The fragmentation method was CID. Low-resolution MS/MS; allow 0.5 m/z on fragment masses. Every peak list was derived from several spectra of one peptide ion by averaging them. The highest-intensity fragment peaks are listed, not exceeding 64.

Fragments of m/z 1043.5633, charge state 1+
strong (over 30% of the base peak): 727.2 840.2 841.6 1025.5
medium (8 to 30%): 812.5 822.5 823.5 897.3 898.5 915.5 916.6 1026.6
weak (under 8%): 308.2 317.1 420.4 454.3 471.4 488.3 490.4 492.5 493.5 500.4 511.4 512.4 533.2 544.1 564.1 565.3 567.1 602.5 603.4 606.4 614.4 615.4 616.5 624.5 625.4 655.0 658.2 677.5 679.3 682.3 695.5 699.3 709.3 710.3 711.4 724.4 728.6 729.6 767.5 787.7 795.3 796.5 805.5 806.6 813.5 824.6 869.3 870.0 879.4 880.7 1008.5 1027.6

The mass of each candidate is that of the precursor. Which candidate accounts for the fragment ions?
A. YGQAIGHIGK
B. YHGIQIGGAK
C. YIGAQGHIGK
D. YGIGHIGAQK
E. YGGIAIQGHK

The answer is A.

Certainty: 0.99
Annotated peaks:
727.2,b7
840.2,b8 +I
897.3,b9 +G
822.5,b8-H2O
812.5,a8
1025.5,parent-H2O